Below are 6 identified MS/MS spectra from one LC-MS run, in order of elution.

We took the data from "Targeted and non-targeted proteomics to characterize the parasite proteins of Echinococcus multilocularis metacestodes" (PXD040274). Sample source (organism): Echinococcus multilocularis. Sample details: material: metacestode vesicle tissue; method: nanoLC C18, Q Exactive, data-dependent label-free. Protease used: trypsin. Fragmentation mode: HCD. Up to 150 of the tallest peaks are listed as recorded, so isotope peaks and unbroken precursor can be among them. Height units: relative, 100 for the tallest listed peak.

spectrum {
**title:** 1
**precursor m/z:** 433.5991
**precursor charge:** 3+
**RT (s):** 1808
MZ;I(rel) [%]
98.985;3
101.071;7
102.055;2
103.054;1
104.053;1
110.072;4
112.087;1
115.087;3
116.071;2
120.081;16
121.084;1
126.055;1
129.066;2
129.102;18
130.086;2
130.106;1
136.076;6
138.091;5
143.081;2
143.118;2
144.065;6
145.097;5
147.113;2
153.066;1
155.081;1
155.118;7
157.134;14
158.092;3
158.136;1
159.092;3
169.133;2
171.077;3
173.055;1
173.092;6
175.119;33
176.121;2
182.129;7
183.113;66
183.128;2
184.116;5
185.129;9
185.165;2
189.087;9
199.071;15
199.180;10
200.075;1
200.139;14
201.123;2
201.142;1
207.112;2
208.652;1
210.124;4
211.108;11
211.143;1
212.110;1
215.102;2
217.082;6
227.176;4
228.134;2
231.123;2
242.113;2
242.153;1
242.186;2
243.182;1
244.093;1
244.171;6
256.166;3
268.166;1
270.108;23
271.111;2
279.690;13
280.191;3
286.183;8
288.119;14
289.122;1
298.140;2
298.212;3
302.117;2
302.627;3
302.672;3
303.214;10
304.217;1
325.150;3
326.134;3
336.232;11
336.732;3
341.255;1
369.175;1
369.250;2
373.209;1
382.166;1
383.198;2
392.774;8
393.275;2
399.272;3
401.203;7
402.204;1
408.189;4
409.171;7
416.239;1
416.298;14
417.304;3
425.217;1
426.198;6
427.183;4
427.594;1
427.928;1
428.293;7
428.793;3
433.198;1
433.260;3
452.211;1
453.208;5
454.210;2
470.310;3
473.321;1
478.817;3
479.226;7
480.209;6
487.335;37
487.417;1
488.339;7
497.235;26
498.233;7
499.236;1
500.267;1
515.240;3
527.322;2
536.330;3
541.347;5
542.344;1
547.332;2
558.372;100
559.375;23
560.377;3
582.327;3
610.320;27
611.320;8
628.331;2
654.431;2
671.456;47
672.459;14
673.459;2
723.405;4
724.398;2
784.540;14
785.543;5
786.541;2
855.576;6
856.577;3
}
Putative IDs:
#1 QVDTALIAAIKR | 99%
Labelled peaks:
mz,ion
558.372,y5
671.456,y6
487.335,y4
175.119,y1
610.320,b6-H2O
497.235,b5-H2O
559.375,y5 M+1
270.108,DTA-H2O internal
199.071,DT-H2O internal
416.298,y3
200.139,a2
157.134,AL-CO internal
672.459,y6 M+1
288.119,DTA internal
784.540,y7
279.690,y5^2
211.108,b2-NH3
336.232,y6^2
303.214,y2
199.180,LI-CO internal
185.129,AL internal
189.087,DT-CO internal
611.320,b6-H2O M+1
392.774,y7^2
488.339,y4 M+1
401.203,DTAL internal
428.293,y8^2
101.071,a1
244.171,y4^2
217.082,DT internal
426.198,b4-H2O
173.092,TA internal
855.576,y8
541.347,y5-NH3
785.543,y7 M+1
145.097,TA-CO internal
210.124,b2-H2O
427.183,b4-NH3
723.405,b7-H2O
227.176,LI internal
280.191,y5^2 M+1
256.166,IAA internal
560.377,y5 M+2
428.793,y8^2 M+1
326.134,b3-NH3
336.732,y6^2 M+1
325.150,b3-H2O
399.272,y3-NH3
298.212,ALI internal
115.087,AA-CO internal
417.304,y3 M+1
158.092,y1-NH3
470.310,y4-NH3
536.330,y10^2
856.577,y8 M+1
478.817,y9^2
228.134,b2
242.186,IK internal
628.331,b6
271.111,DTA-H2O internal M+1
654.431,y6-NH3
673.459,y6 M+2
393.275,y7^2 M+1
143.081,AA internal
527.322,y10-H2O^2
176.121,y1 M+1
215.102,VD internal
786.541,y7 M+2
369.250,ALIA internal
112.087,R-NH3 immonium
289.122,DTA internal M+1
304.217,y2 M+1
427.928,parent-H2O^3 M+1
427.594,parent-H2O^3
208.652,y3^2
200.075,DT-H2O internal M+1
155.081,TA-H2O internal
402.204,DTAL internal M+1
212.110,b2-NH3 M+1
201.142,a2 M+1
158.136,AL-CO internal M+1

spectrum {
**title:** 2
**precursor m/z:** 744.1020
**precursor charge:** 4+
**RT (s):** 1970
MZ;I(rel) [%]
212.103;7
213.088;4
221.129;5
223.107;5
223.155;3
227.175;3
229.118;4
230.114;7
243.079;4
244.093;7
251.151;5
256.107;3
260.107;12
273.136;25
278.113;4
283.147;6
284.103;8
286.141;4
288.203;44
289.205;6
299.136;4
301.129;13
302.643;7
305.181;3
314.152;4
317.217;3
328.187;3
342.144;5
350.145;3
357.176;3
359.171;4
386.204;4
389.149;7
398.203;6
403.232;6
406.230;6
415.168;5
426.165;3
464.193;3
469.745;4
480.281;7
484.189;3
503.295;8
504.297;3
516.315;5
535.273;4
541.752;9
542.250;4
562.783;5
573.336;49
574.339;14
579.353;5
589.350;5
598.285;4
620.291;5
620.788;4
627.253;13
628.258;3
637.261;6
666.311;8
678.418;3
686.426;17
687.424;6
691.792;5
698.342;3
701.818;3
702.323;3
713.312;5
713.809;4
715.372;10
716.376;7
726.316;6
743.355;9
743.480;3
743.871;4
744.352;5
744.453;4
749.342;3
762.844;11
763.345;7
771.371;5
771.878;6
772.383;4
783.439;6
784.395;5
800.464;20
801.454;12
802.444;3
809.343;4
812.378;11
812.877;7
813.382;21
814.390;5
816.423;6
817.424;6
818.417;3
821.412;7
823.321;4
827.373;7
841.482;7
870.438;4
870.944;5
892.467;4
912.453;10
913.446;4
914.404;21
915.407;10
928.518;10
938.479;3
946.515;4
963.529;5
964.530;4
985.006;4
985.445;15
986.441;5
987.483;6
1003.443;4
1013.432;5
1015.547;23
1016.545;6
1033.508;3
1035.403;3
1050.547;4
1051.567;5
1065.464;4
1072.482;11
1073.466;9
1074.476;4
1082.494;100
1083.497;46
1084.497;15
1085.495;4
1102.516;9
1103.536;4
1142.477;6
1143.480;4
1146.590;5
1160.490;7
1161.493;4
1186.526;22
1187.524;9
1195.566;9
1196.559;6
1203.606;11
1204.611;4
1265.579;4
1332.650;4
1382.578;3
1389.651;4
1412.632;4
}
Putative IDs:
#1 QTFYDGEPDHPVGVVHLPASTVYC[Carbamidomethyl]ER | 90%
Labelled peaks:
mz,ion
1082.494,y9
1083.497,y9 M+1
914.404,y7
1084.497,y9 M+2
985.445,y8
627.253,y4
762.844,b14-H2O^2
812.378,b15-H2O^2
915.407,y7 M+1
541.752,y9^2
1195.566,y10
212.103,b2-H2O
230.114,b2
827.373,y6
812.877,b15-H2O^2 M+1
763.345,b14-H2O^2 M+1
1196.559,y10 M+1
637.261,b5-H2O
726.316,y5
986.441,y8 M+1
713.312,b13-H2O^2
589.350,PVGVVH internal
823.321,b7-H2O
1085.495,y9 M+3
542.250,y9^2 M+1
359.171,b3-H2O
1332.650,y11
713.809,b13-H2O^2 M+1
213.088,b2-NH3
892.467,y16^2
1065.464,y9-NH3
598.285,y10^2
628.258,y4 M+1
350.145,PDH internal
1035.403,b9-H2O
426.165,FYD internal
464.193,y3
357.176,PAST internal

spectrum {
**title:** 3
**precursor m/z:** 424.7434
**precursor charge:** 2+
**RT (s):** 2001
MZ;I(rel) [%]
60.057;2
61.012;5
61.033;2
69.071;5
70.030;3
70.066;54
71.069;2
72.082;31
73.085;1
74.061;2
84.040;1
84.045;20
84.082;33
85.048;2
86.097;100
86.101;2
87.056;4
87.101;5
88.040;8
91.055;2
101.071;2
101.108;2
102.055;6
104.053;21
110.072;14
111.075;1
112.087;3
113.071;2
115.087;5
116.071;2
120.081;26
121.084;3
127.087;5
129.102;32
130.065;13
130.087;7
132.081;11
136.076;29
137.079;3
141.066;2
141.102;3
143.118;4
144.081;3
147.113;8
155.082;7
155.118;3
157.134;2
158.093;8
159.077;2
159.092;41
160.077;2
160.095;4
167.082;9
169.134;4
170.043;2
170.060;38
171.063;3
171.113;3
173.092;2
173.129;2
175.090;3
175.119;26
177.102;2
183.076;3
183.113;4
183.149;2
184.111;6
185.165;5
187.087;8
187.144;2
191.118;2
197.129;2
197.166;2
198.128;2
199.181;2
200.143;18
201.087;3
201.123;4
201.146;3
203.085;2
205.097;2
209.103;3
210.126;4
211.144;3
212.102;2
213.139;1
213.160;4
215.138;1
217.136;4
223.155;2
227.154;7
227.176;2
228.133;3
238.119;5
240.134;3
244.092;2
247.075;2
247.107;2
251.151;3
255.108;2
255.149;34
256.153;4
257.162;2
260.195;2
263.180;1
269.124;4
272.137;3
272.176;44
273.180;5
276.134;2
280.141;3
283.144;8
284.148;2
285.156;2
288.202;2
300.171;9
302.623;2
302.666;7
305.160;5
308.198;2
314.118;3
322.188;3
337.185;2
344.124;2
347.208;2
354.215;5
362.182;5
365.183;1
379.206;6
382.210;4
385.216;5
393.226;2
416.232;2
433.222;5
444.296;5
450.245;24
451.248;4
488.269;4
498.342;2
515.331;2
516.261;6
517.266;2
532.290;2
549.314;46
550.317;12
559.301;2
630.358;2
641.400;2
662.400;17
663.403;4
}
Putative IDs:
#1 WLVAGFR | 99%
Labelled peaks:
mz,ion
86.097,L/I immonium
549.314,y5
272.176,a2
159.092,W immonium
72.082,V immonium
120.081,F immonium
175.119,y1
450.245,y4
662.400,y6
550.317,y5 M+1
300.171,b2
158.093,y1-NH3
379.206,y3
362.182,y3-NH3
273.180,a2 M+1
87.101,L/I immonium M+1
185.165,LV-CO internal
305.160,y2-NH3
433.222,y4-NH3
663.403,y6 M+1
451.248,y4 M+1
160.095,W immonium M+1
213.160,LV internal
143.118,VA-CO internal
112.087,R-NH3 immonium
121.084,F immonium M+1
228.133,VAG internal
322.188,y2
171.113,VA internal
205.097,GF internal
177.102,GF-CO internal
532.290,y5-NH3
416.232,parent-NH3^2
276.134,AGF internal
73.085,V immonium M+1

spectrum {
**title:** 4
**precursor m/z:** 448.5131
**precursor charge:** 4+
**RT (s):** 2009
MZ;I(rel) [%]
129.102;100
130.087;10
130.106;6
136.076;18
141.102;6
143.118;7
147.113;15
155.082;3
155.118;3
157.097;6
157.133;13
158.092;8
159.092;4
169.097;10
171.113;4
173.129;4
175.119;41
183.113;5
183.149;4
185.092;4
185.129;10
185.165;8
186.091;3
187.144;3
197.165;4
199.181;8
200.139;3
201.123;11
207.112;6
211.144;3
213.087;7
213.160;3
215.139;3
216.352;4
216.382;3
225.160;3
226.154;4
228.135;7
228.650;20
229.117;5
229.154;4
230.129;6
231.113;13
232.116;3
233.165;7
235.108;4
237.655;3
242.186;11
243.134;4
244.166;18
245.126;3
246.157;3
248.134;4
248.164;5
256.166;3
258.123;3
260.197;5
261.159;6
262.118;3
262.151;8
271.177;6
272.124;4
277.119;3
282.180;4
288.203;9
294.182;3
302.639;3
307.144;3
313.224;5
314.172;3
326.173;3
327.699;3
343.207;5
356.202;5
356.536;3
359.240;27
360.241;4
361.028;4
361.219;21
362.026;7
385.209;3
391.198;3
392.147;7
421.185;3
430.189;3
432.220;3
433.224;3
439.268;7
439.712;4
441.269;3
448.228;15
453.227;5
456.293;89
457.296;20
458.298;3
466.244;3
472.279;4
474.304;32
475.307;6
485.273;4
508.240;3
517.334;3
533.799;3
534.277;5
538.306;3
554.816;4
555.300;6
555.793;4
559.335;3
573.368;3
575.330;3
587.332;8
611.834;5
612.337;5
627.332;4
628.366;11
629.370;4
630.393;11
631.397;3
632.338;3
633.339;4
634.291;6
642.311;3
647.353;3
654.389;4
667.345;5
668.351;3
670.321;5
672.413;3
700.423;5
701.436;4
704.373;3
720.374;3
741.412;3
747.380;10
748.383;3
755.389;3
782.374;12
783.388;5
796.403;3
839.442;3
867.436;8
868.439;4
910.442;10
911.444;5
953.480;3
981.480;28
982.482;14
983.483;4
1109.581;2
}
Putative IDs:
#1 LKAYLSRFENLPALR | 99%
Labelled peaks:
mz,ion
456.293,y4
175.119,y1
359.240,y3
228.650,y4^2
457.296,y4 M+1
136.076,Y immonium
242.186,b2
288.203,y2
158.092,y1-NH3
439.268,y4-NH3
271.177,y2-NH3
313.224,b3
612.337,b10^2 M+1
611.834,b10^2
282.180,LPA internal
554.816,b9^2
360.241,y3 M+1
229.154,y4^2 M+1
225.160,b2-NH3
458.298,y4 M+2

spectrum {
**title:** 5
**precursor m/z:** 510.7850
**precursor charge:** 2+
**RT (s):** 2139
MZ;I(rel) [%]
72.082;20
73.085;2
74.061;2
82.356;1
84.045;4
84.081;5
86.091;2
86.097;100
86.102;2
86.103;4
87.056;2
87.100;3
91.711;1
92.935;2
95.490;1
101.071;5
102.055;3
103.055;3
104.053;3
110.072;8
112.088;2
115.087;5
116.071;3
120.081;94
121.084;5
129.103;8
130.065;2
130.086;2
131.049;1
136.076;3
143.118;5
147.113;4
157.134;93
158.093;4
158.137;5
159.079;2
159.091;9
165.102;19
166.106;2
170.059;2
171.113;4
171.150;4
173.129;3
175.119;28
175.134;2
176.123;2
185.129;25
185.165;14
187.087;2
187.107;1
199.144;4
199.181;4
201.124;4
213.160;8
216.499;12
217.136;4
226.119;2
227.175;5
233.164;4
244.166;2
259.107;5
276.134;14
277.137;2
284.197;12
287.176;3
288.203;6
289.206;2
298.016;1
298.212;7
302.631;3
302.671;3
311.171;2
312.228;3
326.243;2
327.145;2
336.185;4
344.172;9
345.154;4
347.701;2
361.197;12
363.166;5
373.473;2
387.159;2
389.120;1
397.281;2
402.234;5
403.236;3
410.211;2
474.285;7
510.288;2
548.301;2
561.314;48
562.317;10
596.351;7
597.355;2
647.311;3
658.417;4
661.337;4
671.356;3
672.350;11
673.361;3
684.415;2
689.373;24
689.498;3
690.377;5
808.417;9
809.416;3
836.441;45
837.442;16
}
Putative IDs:
#1 AIFQSIWR | 99%
Labelled peaks:
mz,ion
86.097,L/I immonium
120.081,F immonium
157.134,a2
561.314,y4
836.441,y6
175.119,y1
185.129,b2
689.373,y5
837.442,y6 M+1
276.134,FQ internal
361.197,y2
672.350,y5-NH3
562.317,y4 M+1
159.091,W immonium
344.172,y2-NH3
474.285,y3
158.137,a2 M+1
101.071,Q immonium
121.084,F immonium M+1
690.377,y5 M+1
363.166,FQS internal
336.185,y5-H2O^2
84.045,Q-NH3 immonium
158.093,y1-NH3
345.154,FQS-H2O internal
201.124,SI internal
671.356,y5-H2O
173.129,SI-CO internal
112.088,R-NH3 immonium
176.123,y1 M+1
277.137,FQ internal M+1
410.211,y6-NH3^2

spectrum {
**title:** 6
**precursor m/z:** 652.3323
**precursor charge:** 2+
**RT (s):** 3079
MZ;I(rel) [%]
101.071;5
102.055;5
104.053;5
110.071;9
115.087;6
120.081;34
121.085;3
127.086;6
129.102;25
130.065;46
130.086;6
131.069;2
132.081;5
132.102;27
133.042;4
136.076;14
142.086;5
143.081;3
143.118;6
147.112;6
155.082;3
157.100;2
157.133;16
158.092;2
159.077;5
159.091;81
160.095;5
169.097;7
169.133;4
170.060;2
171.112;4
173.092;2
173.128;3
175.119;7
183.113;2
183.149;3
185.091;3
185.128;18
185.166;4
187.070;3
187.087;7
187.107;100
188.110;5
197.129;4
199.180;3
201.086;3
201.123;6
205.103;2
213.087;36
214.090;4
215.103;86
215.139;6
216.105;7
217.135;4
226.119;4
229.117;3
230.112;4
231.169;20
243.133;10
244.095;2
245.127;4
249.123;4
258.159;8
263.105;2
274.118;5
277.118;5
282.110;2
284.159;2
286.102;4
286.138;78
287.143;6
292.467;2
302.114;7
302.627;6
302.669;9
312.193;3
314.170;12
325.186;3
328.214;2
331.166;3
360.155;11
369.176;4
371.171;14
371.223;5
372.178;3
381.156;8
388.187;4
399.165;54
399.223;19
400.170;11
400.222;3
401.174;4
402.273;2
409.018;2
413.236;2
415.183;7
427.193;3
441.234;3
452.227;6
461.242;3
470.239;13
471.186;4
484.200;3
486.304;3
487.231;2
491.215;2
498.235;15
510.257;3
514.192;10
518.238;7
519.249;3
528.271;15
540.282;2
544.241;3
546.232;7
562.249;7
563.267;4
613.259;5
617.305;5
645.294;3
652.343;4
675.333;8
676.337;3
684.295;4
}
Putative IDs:
#1 DVAIEFPDWVL | 99%
Labelled peaks:
mz,ion
187.107,a2
215.103,b2
159.091,W immonium
286.138,b3
399.165,PDW internal
213.087,PD internal
120.081,F immonium
132.102,y1
231.169,y2
399.223,b4
185.128,AI internal
157.133,AI-CO internal
528.271,b5
498.235,PDWV internal
314.170,AIE internal
360.155,FPD internal
400.170,PDW internal M+1
243.133,IE internal
675.333,b6
302.114,DW internal
546.232,FPDW internal
216.105,b2 M+1
287.143,b3 M+1
215.139,IE-CO internal
143.118,VA-CO internal
274.118,DW-CO internal
188.110,a2 M+1
160.095,W immonium M+1
277.118,EF internal
102.055,E immonium
245.127,FP internal
217.135,FP-CO internal
171.112,VA internal
214.090,PD internal M+1
401.174,PDW internal M+2
249.123,EF-CO internal
461.242,AIEF internal
676.337,b6 M+1
510.257,b5-H2O
185.091,PD-CO internal
121.085,F immonium M+1
413.236,VAIE internal